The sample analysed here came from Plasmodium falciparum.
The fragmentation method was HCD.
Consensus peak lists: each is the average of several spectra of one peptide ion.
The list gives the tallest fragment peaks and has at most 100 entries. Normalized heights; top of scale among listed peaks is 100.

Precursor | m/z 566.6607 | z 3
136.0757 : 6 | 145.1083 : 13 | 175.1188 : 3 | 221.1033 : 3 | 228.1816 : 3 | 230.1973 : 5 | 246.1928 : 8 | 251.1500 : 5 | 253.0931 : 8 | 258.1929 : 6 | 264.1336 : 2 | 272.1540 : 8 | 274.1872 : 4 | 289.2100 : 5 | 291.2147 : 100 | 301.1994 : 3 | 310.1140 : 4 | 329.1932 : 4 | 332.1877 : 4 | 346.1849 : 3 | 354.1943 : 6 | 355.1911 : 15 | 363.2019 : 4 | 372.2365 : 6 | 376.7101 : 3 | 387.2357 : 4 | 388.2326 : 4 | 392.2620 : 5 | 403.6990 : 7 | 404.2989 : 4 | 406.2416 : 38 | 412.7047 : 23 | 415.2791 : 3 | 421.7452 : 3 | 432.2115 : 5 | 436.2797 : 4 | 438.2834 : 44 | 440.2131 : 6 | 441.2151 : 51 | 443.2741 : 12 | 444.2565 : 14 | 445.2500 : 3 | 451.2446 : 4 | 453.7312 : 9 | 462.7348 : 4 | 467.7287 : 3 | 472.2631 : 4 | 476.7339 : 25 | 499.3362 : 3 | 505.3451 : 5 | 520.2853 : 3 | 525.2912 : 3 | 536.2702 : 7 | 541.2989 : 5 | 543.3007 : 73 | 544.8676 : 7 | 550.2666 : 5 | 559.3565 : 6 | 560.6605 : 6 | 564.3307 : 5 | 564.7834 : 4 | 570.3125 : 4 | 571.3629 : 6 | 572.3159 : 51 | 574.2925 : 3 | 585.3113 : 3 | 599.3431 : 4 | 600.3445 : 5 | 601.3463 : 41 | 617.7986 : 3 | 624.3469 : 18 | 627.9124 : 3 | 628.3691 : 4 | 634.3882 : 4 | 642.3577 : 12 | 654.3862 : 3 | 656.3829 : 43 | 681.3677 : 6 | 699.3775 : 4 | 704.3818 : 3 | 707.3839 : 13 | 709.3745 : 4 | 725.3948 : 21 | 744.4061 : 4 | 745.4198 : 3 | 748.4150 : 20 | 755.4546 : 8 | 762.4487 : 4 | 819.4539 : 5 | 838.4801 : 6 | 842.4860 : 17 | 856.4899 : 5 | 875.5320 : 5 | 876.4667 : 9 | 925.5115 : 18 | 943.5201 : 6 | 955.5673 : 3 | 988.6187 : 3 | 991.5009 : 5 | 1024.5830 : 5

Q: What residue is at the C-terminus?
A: K, that is, lysine.

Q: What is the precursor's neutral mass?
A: Computed: 1696.960 Da. Method: (m/z − 1.00728) × 3.

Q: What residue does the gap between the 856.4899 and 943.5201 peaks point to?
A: The gap equals 87.0302 and corresponds to serine (S), which has a residue mass of 87.0320.

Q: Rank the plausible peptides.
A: (+144.10)-LEGPTTLSVLHDK(+144.10) (0.99)

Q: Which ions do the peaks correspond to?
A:
ion	m/z
tag ion	145.1083
a_1	230.1973
int LH	251.1500
int HD	253.0931
b_1	258.1929
y_3²⁺	272.1540
y_1-NH3	274.1872
y_1	291.2147
b_2	387.2357
y_2-H2O	388.2326
y_2	406.2416
y_6²⁺	421.7452
b_3	444.2565
y_3-H2O	525.2912
y_3	543.3007
precursor-H2O³⁺	560.6605
int PTTLSV	599.3431
b_5-H2O	624.3469
b_5	642.3577
y_4	656.3829
b_12²⁺	704.3818
b_6-H2O	725.3948
y_5	755.4546
b_7-H2O	838.4801
y_6	842.4860
b_7	856.4899
b_8-H2O	925.5115
b_8	943.5201
y_7	955.5673
b_9-H2O	1024.5830

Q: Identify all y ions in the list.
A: y1, y2, y3, y4, y5, y6 and y7.